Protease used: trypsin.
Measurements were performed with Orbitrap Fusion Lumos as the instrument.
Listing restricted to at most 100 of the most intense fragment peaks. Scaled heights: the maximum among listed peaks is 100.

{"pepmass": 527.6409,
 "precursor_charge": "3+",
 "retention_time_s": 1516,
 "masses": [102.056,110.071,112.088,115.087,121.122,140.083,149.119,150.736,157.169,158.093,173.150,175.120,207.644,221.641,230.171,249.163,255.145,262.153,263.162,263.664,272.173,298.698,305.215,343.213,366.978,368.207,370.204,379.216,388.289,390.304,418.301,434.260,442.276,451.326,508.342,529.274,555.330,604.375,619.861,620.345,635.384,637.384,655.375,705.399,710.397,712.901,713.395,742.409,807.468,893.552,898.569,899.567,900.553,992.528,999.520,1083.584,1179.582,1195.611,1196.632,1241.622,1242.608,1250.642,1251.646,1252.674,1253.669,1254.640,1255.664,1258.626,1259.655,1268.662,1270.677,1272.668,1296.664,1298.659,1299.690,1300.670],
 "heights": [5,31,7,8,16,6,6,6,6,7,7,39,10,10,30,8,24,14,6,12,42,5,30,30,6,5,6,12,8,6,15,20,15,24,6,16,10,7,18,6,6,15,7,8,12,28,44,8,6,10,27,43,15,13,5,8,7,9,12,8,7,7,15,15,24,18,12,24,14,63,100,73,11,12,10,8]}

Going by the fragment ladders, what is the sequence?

Precursor m/z 527.6409, charge 3+, neutral mass 1579.901 Da.

From the C-terminus, the y series, with water plus one proton (19.018) as its origin:
y1 175.120: +156.102 = R
y2 272.173: +97.053 = P
y3 343.213: +71.040 = A
y? 529.274: +186.061 = a gap that could be W, or A + D, or E + G
From the last y ion to the whole peptide (MH+): 1051.63 = a stretch that the mass alone does not identify

b ladder from the N-terminus, baseline proton = 1.007:
b1 434.260: +433.253 = E with the terminal +304.21
b2 620.345: +186.085 = W

Between the cleavages of b 620.345 and y 529.274, by the precursor mass: 432.30 = K(+304.21)

Sequence with mass gaps: [+304.2071]-EWK[+304.2071][186.061 Da]APR.

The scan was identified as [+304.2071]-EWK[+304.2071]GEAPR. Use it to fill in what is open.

186.061 = GE (calculated 186.064)
Its calculated mass is 1579.897 Da, and the precursor gives 1579.901.

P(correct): 0.99
Ion assignments: 102.056 (imm. E), 112.088 (imm. R-NH3), 158.093 (y(1)-NH3), 175.120 (y(1)), 255.145 (y(2)-NH3), 272.173 (y(2)), 305.215 (tag ion), 343.213 (y(3)), 434.260 (b(1)), 529.274 (y(5)), 555.330 (b(4)++), 619.861 (b(5)++), 620.345 (b(2)), 655.375 (b(6)++)